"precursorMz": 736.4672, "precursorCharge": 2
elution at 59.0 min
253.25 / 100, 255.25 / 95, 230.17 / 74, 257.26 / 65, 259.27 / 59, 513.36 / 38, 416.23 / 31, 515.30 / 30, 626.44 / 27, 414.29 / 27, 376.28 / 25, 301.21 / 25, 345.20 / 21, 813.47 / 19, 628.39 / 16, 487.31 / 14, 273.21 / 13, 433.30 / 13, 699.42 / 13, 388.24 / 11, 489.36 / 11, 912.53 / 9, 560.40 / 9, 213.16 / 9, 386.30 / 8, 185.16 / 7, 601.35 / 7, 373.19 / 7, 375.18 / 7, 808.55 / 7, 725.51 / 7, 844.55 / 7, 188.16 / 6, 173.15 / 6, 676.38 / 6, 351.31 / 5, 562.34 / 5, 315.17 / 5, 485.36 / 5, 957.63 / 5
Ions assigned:
  230.17 cleaved tag
  345.20 b1
  376.28 y1
  388.24 a2
  416.23 b2
  487.31 a3
  489.36 y2
  515.30 b3
  560.40 y3
  628.39 b4
  699.42 b5
  813.47 b6
  844.55 y6
  912.53 b7
  957.63 y7
Peptide call: (tmt)-DAVLANVALK(tmt) (prob. 80%); else (tmt)-DAVLANVAIK(tmt) (prob. 20%)

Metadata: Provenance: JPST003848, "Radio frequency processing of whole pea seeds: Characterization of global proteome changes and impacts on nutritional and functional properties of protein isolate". Species sampled: Lathyrus oleraceus subsp. oleraceus. Peptides were produced with trypsin as the protease. Note that the instrument was Q Exactive.